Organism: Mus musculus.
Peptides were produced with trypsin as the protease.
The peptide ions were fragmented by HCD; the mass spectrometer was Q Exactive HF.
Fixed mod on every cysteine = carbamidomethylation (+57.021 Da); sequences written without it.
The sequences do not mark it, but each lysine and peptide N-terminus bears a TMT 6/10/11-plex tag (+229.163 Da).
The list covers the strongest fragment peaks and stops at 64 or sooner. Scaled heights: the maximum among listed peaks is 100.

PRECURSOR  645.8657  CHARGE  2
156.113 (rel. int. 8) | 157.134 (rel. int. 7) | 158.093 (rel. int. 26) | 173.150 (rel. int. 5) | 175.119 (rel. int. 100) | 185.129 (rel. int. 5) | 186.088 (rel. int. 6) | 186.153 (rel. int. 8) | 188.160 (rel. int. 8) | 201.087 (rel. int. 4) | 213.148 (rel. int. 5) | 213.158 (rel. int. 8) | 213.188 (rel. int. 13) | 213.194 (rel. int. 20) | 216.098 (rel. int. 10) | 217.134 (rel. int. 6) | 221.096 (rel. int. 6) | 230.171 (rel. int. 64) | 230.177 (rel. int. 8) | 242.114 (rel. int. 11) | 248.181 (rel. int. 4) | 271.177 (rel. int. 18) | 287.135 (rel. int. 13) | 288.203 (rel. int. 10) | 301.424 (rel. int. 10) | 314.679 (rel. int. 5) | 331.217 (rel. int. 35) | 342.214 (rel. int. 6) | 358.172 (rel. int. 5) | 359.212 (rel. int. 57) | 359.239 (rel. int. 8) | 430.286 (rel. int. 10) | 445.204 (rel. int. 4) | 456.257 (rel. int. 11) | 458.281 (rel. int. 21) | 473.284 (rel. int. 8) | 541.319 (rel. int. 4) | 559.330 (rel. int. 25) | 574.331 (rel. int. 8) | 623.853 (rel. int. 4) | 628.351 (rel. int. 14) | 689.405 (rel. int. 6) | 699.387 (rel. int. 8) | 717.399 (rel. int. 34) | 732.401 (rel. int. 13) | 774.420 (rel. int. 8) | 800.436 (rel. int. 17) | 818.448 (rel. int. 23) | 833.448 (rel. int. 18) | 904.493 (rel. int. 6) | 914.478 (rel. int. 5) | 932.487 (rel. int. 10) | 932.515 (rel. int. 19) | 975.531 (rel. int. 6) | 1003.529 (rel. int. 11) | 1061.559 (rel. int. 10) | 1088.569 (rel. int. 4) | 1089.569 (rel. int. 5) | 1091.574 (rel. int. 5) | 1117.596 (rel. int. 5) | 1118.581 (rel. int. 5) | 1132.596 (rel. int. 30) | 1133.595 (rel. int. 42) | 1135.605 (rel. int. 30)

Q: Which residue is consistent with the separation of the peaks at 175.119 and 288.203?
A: The step is 113.084; leucine or isoleucine (L/I) has residue mass 113.084 and matches it.

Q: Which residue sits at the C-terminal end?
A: R, arginine.

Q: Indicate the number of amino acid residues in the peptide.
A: Residue count: 10.

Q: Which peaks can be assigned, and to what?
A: y1 +R 175.119, y2 +L 288.203, y3 +A 359.239, y4 +N 473.284, y5 +T 574.331, y7 +SA 732.401, y8 +T 833.448, y9 +V 932.515, b1 +E 359.212, b2 +V 458.281, b3 +T 559.330, b5 +SA 717.399, b6 +T 818.448, b7 +N 932.487, b8 +A 1003.529, y1-NH3 158.093, y2-NH3 271.177, y3-NH3 342.214, y4-NH3 456.257, b3-H2O 541.319, b4-H2O 628.351, b5-H2O 699.387, b6-H2O 800.436, b7-H2O 914.478, a1 331.217, a2 430.286, a5 689.405, a7 904.493, a8 975.531, internal AL-CO 157.134, internal AL 185.129, internal NA 186.088, internal TN 216.098, internal ATN 287.135, internal ATNA 358.172, intact tag 230.171

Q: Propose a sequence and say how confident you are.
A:
* EVTSATNALR: 0.99

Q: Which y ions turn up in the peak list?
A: y1, y2, y3, y4, y5, y7, y8 and y9.

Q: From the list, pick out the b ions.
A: b1, b2, b3, b5, b6, b7 and b8.

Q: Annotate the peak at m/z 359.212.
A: What appears at m/z 359.212 is b1, namely the first residue (E), charge 1+.